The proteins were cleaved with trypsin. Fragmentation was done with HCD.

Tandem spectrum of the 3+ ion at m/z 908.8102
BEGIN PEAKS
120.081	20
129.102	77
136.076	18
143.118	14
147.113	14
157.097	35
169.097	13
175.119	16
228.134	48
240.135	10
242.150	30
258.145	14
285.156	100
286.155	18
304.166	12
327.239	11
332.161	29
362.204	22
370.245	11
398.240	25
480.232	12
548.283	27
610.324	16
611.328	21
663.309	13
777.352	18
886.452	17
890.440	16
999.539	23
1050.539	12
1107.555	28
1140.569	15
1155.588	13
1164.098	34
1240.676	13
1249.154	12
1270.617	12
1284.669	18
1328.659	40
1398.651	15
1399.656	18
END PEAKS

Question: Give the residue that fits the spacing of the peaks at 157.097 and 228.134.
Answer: It works out to 71.037, which fits alanine (A) (residue mass 71.037).

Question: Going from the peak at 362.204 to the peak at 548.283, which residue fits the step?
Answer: A difference of 186.079 is observed; it matches tryptophan (W), residue mass 186.079.

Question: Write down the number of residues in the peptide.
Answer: Residue count: 23.

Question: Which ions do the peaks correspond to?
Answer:
m/z 120.081: imm. F
m/z 129.102: a1+
m/z 147.113: y1+
m/z 157.097: b1+
m/z 228.134: b2+
m/z 242.150: AGI internal
m/z 258.145: y2-NH3+
m/z 285.156: b3+
m/z 332.161: y5++
m/z 362.204: y3+
m/z 370.245: a4+
m/z 398.240: b4+
m/z 548.283: y4+
m/z 663.309: y5+
m/z 777.352: y6+
m/z 890.440: y7+
m/z 1050.539: y17++
m/z 1107.555: y18++
m/z 1155.588: y19-NH3++
m/z 1164.098: y19++
m/z 1249.154: y21++
m/z 1284.669: y22++
m/z 1328.659: y11+

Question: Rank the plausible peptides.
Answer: (+43.01)-LAGIINFQRPKDPNNLLNDWSQK (confident, 99%)

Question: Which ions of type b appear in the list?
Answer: b1, b2, b3 and b4.